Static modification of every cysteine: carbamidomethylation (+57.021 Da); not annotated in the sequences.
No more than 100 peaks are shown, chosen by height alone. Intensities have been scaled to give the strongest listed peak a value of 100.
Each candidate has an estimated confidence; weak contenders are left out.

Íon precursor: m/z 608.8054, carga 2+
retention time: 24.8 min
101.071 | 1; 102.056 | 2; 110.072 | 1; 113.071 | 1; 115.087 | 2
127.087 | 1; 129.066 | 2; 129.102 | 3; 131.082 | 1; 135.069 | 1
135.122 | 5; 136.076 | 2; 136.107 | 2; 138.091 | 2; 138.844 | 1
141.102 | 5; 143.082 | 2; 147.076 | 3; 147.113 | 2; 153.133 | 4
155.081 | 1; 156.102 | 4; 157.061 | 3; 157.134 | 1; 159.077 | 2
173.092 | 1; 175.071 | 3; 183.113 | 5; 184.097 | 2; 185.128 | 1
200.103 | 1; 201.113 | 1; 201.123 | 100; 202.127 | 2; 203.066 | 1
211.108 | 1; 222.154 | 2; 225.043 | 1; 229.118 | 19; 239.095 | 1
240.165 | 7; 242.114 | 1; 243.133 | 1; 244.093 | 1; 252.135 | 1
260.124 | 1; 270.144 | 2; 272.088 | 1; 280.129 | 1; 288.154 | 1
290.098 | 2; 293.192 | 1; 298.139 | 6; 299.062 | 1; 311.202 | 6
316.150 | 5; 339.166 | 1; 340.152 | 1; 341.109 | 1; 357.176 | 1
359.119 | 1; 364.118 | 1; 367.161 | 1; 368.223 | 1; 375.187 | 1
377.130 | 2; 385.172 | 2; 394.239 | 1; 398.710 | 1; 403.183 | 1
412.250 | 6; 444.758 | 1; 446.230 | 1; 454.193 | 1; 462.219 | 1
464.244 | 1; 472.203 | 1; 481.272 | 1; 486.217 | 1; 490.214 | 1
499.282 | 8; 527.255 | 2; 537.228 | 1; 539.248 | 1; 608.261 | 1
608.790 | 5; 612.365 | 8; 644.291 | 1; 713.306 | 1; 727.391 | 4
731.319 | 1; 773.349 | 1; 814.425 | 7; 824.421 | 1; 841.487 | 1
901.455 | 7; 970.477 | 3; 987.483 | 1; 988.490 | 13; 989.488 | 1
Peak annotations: y(1) = 153.13, y(2) = 240.17, y(3) = 311.20, y(4) = 412.25, y(5) = 499.28, y(6) = 612.37, y(7) = 727.39, y(8) = 814.43, y(9) = 901.46, y(10) = 988.49, b(2) = 229.12, b(3) = 316.15, b(4) = 403.18, b(5) = 490.21, y(1)-H2O = 135.12, y(1)-NH3 = 136.11, y(2)-H2O = 222.15, y(3)-H2O = 293.19, y(4)-H2O = 394.24, y(5)-H2O = 481.27, y(8)-H2O^2+ = 398.71, y(10)-H2O = 970.48, b(2)-H2O = 211.11, b(3)-H2O = 298.14, b(4)-H2O = 385.17, b(5)-H2O = 472.20, a(2) = 201.12, a(3) = 288.15, a(4) = 375.19, a(5) = 462.22, int AS-CO = 131.08, int SS-CO = 147.08, int TA-H2O = 155.08, int SS-H2O = 157.06, int AS = 159.08, int TA = 173.09, int SS = 175.07, int SD = 203.07, int STA-H2O = 242.11, int STA = 260.12, int SSD-H2O = 272.09, int SSD = 290.10, int SSSD = 377.13, a(2) isotope = 202.13, y(10) isotope = 989.49
Putative peptide: DLSSSDLSTASK[Label:13C(6)]
Probability correct: 99%
Chemical formula: C42[13C]6H83N13O23
Calculated monoisotopic mass: 1215.5926 Da
Mass error: +3.0 ppm
Intensity explained: 78%
Backbone bonds with an ion: 10 of 11
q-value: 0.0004
Source protein: Pregnancy zone protein (Pzp, Q61838)
Protein positions: 1240-1251
Taxon: Mus musculus
Residues the ladder does not order: D1-L2

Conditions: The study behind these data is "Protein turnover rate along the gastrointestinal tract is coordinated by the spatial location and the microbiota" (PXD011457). The sample originates from Mus musculus. Digest: trypsin. The fragments were produced by HCD.